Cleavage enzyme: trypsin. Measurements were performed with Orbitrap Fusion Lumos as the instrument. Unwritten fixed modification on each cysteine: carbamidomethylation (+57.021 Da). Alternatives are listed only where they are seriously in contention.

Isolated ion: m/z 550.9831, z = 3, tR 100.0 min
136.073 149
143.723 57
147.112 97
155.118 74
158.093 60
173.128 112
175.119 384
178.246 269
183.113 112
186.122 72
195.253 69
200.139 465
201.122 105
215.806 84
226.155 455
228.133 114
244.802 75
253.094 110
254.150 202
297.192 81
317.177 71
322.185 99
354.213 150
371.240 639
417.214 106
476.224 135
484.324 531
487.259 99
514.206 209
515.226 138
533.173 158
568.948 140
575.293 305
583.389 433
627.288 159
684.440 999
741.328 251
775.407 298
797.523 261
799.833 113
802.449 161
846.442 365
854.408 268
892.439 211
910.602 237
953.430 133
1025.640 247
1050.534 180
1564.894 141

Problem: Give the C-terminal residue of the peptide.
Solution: It is arginine (R).

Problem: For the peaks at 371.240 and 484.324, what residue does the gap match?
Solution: Gap: 113.084 | Match: leucine or isoleucine (L/I) | Residue mass: 113.084

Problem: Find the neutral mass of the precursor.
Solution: 1649.927 Da; that is (m/z − 1.00728) times 3.

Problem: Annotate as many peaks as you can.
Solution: 175.119 y(1) +R, 371.240 y(3) +PV, 186.122 y(3) 2+, 484.324 y(4) +L, 583.389 y(5) +V, 684.440 y(6) +T, 797.523 y(7) +L, 910.602 y(8) +I, 1025.640 y(9) +D, 228.133 b(2) +NI, 741.328 b(6), 854.408 b(7) +I, 158.093 y(1)-NH3, 354.213 y(3)-NH3, 1050.534 b(9)-H2O, 200.139 a(2), 173.128 int TV-CO, 183.113 int TV-H2O, 201.122 int TV, 253.094 int HD, 514.206 int FNHD

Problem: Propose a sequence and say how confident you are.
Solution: NIFNHDILTVLPVR
Probability correct: 99%